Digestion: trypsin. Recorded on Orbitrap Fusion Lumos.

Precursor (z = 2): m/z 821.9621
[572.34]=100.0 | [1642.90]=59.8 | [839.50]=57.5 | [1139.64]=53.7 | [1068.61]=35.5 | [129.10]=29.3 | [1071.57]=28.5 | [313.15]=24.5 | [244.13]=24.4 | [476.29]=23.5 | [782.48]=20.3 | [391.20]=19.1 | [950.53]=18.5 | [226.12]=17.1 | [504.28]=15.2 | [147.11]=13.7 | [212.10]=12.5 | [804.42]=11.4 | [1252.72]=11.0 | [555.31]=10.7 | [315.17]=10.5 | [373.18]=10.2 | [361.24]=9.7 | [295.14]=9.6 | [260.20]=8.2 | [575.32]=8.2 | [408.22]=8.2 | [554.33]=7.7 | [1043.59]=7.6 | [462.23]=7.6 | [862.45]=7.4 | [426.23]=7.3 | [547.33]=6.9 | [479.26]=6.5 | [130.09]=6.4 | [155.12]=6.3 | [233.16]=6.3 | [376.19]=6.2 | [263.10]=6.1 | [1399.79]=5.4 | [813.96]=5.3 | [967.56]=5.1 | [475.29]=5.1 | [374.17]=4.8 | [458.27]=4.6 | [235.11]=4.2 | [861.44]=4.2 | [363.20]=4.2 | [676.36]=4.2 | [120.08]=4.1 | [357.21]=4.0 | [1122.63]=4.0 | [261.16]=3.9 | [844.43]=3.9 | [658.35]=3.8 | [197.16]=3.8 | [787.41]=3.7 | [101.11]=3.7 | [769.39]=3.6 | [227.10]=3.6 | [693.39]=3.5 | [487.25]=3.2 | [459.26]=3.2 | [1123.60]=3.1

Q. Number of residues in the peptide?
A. 15 residues.

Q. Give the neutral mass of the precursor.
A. By the relation M = (m/z − 1.00728) × 2, M is 1641.910 Da.

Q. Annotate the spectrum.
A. y1 +K = 147.11, y2 +L = 260.20, y3 +T = 361.24, y4 +N = 475.29, y5 +P = 572.34, y7 +PL = 782.48, y8 +G = 839.50, y9 +Q = 967.56, y10 +T = 1068.61, y11 +A = 1139.64, y12 +I = 1252.72, y13 +F = 1399.79, b2 +KD = 244.13, b3 +F = 391.20, b4 +I = 504.28, b5 +A = 575.32, b7 +TQ = 804.42, b8 +G = 861.44, b10 +PL = 1071.57, y1-H2O = 129.10, y1-NH3 = 130.09, y5-H2O = 554.33, y5-NH3 = 555.31, y9-NH3 = 950.53, b2-H2O = 226.12, b2-NH3 = 227.10, b3-H2O = 373.18, b3-NH3 = 374.17, b4-NH3 = 487.25, b6-H2O = 658.35, a1 = 101.11, a3 = 363.20, a4 = 476.29, a5 = 547.33, a10 = 1043.59, parent = 1642.90, internal PN = 212.10, internal FI-CO = 233.16, internal DF-CO = 235.11, internal FI = 261.16, internal DF = 263.10, internal PNT-H2O = 295.14, internal PNT = 313.15, internal DFI = 376.19, internal LPNT = 426.23, imm. F = 120.08

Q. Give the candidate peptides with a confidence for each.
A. KDFIATQGPLPNTLK [secure]

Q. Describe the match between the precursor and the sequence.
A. Computed m/z 821.9618, giving +0.4 ppm error.

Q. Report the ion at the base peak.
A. The ion observed at m/z 572.34 is y5. It represents the last 5 residues (PNTLK), charge 1+.